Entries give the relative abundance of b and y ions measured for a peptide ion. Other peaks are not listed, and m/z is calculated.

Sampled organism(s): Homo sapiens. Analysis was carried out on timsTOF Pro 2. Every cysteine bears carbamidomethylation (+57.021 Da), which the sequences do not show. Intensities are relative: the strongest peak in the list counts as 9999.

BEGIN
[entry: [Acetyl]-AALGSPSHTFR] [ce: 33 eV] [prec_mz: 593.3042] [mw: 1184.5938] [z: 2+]
Ion m/z    Abundance  label
744.379    9999       y6
888.432    8031       y8
442.230    5639       b5
831.411    4016       y7
647.326    3759       y5
1001.516   3759       y9
298.176    2905       b3
355.198    2563       b4
560.294    2221       y4
322.187    1880       y2
423.235    1025       y3
END

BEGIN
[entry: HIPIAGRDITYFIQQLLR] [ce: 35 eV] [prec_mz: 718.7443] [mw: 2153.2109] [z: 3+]
Ion m/z    Abundance  label
952.541    9999       y16^2
1009.083   6332       y17^2
529.346    4084       y4
917.557    2417       y7
251.150    1750       b2
904.015    833        y15^2
1080.620   833        y8
1181.668   833        y9
1294.752   833        y10
END

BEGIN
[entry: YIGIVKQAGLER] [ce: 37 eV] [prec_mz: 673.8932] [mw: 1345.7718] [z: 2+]
Ion m/z    Abundance  label
1070.632   9999       y10
546.329    7973       b5
673.363    7089       y6
474.267    6835       y4
334.176    6708       b3
545.304    6581       y5
801.458    6074       y7
277.155    5063       b2
900.526    5063       y8
1172.667   3164       b11
1013.610   2912       y9
447.260    1266       b4
END

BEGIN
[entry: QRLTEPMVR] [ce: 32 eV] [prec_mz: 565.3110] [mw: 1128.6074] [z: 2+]
Ion m/z    Abundance  label
628.341    9999       b5
285.167    9340       b2
405.228    6708       y3
732.371    6576       y6
845.455    6186       y7
631.323    3288       y5
499.299    2763       b4
502.281    2763       y4
END

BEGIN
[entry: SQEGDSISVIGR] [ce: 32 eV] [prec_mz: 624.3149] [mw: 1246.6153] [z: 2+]
Ion m/z    Abundance  label
444.293    9999       y4
345.140    8207       b3
1032.532   8207       y10
531.325    6567       y5
903.489    3581       y9
604.221    1940       b6
345.224    1642       y3
644.409    1493       y6
731.441    1493       y7
END